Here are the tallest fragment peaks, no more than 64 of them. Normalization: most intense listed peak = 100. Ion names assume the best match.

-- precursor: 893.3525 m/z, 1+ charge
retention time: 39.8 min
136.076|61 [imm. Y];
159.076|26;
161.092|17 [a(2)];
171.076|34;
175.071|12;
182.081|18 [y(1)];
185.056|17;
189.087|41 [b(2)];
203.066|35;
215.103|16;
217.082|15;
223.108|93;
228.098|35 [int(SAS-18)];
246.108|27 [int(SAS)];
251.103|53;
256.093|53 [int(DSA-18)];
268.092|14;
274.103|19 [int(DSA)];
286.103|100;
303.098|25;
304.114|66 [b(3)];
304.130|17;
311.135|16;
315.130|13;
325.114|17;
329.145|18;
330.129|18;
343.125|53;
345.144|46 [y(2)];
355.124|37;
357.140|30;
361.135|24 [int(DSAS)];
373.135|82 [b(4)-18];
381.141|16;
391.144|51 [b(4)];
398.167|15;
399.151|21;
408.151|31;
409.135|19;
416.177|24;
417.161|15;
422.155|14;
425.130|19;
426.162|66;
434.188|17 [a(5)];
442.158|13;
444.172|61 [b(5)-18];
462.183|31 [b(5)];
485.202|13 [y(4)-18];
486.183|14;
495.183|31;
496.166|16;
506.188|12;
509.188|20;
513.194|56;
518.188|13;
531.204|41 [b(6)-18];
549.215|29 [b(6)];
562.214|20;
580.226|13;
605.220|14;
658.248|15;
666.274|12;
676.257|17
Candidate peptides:
* STDSASYY, probability 0.99
Modifications: none
Formula: C38H52N8O17
Matched intensity: 39%
Backbone bonds with an ion: 6 of 7
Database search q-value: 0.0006
From protein: Apolipoprotein B-100 (APOB, P04114)
Location: 986-993
Taxon: Homo sapiens
Measured neutral mass: 892.345 Da
Order not fixed by the main ion series: S1-T2

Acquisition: Sample from Homo sapiens. Recorded for this sample: extract: HLA-I bound peptides (immunoprecipitation). Proteolytic digestion was not part of the sample preparation. Note that the data were acquired on Orbitrap Fusion Lumos with HCD fragmentation.